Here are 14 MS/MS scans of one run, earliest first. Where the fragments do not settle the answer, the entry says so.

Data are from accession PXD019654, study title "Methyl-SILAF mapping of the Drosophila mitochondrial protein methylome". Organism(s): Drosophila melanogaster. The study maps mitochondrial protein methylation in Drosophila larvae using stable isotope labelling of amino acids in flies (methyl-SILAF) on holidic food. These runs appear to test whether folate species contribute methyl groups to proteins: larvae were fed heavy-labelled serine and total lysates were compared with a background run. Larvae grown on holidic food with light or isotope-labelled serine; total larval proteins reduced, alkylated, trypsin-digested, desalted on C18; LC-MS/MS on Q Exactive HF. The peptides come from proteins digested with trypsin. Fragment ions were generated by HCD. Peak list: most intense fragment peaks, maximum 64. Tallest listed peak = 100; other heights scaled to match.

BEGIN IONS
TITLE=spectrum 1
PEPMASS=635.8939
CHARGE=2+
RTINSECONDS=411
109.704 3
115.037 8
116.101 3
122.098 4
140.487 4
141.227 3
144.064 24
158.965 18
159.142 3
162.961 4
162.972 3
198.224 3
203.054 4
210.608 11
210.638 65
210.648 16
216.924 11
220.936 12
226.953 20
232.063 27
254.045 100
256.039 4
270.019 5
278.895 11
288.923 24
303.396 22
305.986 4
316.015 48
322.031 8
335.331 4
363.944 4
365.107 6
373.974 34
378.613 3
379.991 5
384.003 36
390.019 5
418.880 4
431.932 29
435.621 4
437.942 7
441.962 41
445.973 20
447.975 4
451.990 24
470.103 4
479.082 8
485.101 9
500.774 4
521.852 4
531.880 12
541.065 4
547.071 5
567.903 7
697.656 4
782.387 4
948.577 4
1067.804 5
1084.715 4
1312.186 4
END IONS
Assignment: unknown

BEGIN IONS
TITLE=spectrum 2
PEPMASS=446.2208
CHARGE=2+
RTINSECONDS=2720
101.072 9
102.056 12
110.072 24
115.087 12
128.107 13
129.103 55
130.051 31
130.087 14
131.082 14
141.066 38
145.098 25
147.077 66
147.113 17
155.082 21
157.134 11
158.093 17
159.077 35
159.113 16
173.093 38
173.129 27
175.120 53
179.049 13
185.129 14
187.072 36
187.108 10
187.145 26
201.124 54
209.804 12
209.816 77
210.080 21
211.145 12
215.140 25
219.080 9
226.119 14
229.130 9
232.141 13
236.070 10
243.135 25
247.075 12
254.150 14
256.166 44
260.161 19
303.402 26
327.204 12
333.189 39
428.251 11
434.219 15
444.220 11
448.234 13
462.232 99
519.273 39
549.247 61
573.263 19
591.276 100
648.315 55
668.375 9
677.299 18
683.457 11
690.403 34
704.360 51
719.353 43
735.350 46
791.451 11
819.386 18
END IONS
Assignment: ATAEAIC(+57.02)R (prob. 0.85); or ADLEETGR selected as M+1 (prob. 0.05)
Another sequence also explains some of the peaks.
Molecular formula: C35H62N12O13S; Monoisotopic mass: 890.4280 Da; Intensity explained: 19%; Cleavages seen: 5 of 7; Species: Drosophila melanogaster; Order taken from the database: A1-T2, I6-C7
Fragment assignments for the first candidate:
175.120	y1 +R
448.234	y3 +IC(+57.02)
519.273	y4 +A
648.315	y5 +E
719.353	y6 +A
173.093	b2 +AT
158.093	y1-NH3
155.082	b2-H2O
226.119	b3-H2O
145.098	a2
102.056	immonium E

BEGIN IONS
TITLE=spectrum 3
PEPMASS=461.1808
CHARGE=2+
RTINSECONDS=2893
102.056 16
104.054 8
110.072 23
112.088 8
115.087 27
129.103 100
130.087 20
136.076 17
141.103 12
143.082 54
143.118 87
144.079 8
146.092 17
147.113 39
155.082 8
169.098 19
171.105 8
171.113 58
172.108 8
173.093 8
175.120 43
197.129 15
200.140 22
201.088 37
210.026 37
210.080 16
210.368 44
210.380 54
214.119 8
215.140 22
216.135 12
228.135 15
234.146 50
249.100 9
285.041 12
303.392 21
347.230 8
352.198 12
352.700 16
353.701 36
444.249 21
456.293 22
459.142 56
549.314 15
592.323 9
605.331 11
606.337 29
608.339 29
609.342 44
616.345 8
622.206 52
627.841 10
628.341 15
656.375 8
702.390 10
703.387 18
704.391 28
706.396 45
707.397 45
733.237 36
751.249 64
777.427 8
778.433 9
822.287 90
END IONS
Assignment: no confident match

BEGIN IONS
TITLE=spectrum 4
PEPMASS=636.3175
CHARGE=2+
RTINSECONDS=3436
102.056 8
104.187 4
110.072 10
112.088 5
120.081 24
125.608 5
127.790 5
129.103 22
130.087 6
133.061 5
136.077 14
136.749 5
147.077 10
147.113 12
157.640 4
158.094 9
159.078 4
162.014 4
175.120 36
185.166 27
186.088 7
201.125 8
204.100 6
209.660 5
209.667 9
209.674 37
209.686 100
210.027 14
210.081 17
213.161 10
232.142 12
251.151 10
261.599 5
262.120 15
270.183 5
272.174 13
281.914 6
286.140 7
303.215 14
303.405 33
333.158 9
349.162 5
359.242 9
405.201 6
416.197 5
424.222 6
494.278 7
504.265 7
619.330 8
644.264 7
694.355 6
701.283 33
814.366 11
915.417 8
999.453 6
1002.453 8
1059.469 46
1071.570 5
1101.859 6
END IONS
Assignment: VLGSTLGC(+57.02)HDGR (prob. 0.95)
Molecular formula: C51H86N18O18S; Monoisotopic mass: 1270.6088 Da; Intensity explained: 30%; Cleavages seen: 8 of 11; Species: Drosophila melanogaster; Order taken from the database: V1-L2, C8-D10
Fragment assignments:
175.120	y1 +R
232.142	y2 +G
644.264	y5 +C(+57.02)HD
701.283	y6 +G
814.366	y7 +L
915.417	y8 +T
1002.453	y9 +S
1059.469	y10 +G
213.161	b2 +VL
270.183	b3 +G
158.094	y1-NH3
185.166	a2
110.072	immonium H
112.088	immonium R-NH3

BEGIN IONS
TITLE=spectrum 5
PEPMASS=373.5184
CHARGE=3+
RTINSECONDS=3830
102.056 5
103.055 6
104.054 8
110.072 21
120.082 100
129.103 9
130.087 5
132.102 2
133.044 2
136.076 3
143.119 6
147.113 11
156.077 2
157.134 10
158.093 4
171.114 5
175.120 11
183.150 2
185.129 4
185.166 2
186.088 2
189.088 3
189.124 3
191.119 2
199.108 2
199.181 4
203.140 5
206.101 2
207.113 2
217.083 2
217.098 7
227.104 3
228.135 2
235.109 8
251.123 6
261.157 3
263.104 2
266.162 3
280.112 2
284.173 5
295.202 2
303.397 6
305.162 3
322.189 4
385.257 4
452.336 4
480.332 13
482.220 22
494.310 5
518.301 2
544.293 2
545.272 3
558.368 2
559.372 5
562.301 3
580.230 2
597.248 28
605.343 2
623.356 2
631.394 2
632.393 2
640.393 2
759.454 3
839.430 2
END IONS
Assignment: none found

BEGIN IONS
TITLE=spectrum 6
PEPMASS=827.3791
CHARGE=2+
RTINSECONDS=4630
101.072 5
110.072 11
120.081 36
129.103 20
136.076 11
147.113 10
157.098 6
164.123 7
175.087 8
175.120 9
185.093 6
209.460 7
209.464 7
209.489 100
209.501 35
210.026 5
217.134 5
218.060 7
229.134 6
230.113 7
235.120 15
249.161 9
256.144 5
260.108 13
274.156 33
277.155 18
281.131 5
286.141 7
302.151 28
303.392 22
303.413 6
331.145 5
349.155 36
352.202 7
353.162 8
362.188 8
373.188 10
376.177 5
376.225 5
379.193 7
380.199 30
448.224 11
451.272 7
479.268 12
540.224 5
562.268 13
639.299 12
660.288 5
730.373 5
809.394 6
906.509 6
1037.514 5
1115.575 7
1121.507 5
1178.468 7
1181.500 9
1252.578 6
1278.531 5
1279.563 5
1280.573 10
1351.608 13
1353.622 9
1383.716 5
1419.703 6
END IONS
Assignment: none found

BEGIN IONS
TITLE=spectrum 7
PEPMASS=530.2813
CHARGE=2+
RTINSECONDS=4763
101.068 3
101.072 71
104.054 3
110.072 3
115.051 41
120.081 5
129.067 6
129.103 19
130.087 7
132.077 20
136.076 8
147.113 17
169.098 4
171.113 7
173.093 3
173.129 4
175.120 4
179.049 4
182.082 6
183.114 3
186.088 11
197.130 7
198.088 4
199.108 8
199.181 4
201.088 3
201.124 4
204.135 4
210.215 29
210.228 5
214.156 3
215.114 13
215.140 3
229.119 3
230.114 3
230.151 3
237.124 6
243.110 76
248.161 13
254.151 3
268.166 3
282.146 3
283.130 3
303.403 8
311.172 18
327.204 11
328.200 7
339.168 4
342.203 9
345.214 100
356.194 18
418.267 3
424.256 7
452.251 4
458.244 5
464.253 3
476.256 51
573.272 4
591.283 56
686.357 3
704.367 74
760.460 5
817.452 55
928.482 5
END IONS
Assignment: unknown

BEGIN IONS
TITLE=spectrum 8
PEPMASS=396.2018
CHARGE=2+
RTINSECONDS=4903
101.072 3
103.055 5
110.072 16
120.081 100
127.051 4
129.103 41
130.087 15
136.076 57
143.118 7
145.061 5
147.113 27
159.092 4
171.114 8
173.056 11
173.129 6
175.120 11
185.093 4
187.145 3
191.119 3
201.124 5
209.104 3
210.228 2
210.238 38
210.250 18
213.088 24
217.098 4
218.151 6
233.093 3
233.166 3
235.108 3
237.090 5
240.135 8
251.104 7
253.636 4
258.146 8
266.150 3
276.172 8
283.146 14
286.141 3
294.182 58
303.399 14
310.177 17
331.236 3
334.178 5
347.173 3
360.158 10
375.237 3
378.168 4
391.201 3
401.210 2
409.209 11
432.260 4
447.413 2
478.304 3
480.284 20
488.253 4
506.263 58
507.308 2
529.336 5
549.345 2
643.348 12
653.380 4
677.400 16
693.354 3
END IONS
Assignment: DGLPDFK (prob. 0.85)
Molecular formula: C36H54N8O12; Monoisotopic mass: 790.3861 Da; Intensity explained: 56%; Cleavages seen: 5 of 6; Species: Drosophila melanogaster; Order taken from the database: D1-G2
Fragment assignments:
147.113	y1 +K
294.182	y2 +F
409.209	y3 +D
506.263	y4 +P
253.636	y4++
310.177	y5++ +L
173.056	b2 +DG
286.141	b3 +L
129.103	y1-H2O
130.087	y1-NH3
276.172	y2-H2O
391.201	y3-H2O
488.253	y4-H2O
145.061	a2
258.146	a3
143.118	GL-CO internal
171.114	GL internal
185.093	PD-CO internal
213.088	PD internal
360.158	PDF internal
120.081	immonium F

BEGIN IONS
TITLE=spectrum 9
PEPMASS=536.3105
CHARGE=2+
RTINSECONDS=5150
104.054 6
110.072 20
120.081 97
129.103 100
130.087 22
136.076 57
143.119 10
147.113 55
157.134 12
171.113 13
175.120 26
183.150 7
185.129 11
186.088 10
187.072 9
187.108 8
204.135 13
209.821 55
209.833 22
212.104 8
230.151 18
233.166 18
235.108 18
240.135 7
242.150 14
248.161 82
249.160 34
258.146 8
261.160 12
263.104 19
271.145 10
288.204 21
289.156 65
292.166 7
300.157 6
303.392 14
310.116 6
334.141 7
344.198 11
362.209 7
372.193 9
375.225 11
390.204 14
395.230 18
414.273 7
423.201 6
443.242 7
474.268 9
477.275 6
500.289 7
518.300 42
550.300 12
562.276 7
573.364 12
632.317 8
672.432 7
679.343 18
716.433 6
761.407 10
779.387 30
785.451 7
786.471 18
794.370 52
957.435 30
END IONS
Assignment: DGLNVVVVEK (prob. 0.85)
Molecular formula: C47H82N12O16; Monoisotopic mass: 1070.5972 Da; Intensity explained: 18%; Cleavages seen: 5 of 9; Species: Drosophila melanogaster; Order taken from the database: D1-L3, V8-E9
Fragment assignments:
147.113	y1 +K
375.225	y3 +VE
573.364	y5 +VV
672.432	y6 +V
786.471	y7 +N
129.103	y1-H2O
130.087	y1-NH3
258.146	a3

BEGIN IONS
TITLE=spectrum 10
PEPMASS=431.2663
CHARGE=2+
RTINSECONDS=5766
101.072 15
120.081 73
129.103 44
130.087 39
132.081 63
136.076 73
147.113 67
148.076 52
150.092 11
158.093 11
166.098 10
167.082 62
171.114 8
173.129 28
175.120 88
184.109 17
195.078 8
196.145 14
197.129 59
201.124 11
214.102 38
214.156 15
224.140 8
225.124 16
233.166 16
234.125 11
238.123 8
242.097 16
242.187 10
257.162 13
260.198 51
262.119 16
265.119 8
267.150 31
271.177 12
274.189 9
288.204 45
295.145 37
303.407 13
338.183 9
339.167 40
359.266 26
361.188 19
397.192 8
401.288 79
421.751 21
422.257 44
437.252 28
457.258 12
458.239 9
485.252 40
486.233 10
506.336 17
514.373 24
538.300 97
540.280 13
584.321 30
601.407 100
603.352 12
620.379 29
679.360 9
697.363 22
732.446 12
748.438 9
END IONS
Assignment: QLNFVLK (prob. 0.95)
Molecular formula: C41H68N10O10; Monoisotopic mass: 860.5120 Da; Intensity explained: 33%; Cleavages seen: 5 of 6; Species: Drosophila melanogaster; Order taken from the database: Q1-L2
Fragment assignments:
147.113	y1 +K
260.198	y2 +L
359.266	y3 +V
506.336	y4 +F
620.379	y5 +N
129.103	y1-H2O
130.087	y1-NH3
242.187	y2-H2O
603.352	y5-NH3
224.140	b2-H2O
225.124	b2-NH3
338.183	b3-H2O
339.167	b3-NH3
485.252	b4-H2O
486.233	b4-NH3
584.321	b5-H2O
101.072	a1
214.156	a2
422.257	prec-H2O++
361.188	NFV internal
120.081	immonium F
Further peaks fit a co-eluting peptide: QMSLLLR, 2+, precursor 430.76. Ions: y1 175.120, y2 288.204, y3 401.288, y4 514.373, y5 601.407, y6 732.446

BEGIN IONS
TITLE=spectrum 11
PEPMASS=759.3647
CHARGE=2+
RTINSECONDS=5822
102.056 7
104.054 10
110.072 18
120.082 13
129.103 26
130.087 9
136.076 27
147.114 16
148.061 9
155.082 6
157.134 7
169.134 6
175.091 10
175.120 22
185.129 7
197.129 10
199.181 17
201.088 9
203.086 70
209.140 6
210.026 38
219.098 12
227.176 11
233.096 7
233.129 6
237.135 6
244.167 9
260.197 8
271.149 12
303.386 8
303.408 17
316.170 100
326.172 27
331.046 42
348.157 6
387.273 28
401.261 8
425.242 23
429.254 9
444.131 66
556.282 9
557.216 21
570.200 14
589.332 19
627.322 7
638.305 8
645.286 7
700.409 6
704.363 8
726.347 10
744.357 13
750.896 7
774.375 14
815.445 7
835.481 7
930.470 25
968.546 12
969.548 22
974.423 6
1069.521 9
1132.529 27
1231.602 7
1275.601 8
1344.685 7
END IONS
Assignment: no confident match

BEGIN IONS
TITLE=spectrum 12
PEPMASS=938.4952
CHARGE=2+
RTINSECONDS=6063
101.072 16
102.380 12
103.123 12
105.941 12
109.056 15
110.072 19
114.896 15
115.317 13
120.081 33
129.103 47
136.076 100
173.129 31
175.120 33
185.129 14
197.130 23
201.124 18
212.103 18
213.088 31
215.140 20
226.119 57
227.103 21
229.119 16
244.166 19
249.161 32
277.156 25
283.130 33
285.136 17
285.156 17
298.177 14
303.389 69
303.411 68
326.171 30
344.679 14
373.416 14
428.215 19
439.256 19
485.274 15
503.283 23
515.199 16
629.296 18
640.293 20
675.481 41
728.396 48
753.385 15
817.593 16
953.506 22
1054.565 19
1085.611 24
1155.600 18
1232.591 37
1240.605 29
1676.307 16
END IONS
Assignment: none found

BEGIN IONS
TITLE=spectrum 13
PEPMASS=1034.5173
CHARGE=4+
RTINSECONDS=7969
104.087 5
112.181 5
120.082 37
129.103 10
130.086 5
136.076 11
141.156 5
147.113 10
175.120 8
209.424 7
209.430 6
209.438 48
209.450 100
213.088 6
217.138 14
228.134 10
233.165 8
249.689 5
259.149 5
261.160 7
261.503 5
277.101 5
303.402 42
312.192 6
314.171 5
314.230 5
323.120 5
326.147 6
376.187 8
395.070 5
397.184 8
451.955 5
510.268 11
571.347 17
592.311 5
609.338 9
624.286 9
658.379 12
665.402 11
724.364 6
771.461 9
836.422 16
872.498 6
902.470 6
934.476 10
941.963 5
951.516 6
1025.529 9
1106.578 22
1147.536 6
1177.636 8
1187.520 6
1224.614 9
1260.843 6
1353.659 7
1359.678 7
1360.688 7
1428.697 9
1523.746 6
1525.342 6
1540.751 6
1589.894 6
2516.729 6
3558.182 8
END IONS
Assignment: none found

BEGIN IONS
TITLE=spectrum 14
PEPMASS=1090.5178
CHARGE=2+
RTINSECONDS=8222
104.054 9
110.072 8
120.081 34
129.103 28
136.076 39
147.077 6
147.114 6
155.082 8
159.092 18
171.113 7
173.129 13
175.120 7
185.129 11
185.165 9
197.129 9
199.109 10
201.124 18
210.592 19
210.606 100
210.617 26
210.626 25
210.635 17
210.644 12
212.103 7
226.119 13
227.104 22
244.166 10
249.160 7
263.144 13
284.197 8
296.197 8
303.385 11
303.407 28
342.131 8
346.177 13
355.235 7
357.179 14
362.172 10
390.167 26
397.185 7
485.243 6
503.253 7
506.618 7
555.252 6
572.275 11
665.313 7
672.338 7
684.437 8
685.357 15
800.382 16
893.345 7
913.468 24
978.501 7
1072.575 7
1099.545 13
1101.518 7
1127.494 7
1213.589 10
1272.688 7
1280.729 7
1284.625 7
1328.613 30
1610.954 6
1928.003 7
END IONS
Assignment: none found